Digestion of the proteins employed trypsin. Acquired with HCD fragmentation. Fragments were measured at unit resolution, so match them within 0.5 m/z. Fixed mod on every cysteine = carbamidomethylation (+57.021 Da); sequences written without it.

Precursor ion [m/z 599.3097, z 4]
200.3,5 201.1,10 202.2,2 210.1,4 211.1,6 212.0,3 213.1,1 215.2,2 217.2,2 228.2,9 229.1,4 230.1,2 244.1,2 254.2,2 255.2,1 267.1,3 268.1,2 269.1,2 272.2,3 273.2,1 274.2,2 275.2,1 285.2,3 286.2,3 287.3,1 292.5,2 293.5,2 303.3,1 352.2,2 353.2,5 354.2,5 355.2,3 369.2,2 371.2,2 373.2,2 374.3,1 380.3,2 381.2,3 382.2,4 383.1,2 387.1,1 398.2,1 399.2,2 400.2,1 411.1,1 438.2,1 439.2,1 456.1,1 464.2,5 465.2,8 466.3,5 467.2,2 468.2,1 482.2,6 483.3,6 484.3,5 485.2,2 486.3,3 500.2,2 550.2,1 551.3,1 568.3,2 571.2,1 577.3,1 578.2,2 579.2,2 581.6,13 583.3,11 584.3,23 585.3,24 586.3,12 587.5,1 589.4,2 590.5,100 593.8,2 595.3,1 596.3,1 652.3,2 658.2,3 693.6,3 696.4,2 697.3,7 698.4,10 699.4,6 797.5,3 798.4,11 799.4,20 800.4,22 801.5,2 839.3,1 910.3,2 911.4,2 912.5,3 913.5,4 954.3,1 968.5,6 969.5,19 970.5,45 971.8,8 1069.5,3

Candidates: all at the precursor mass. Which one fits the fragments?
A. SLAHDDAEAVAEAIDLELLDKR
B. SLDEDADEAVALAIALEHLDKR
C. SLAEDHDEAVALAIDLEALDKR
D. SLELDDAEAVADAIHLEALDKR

Answer: A

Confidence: very high, 98%
Ions assigned: b2 at 201.1 | a3 at 244.1 | b3-H2O at 254.2 | b3 at 272.2 | y12++ at 693.6 | b14++ at 697.3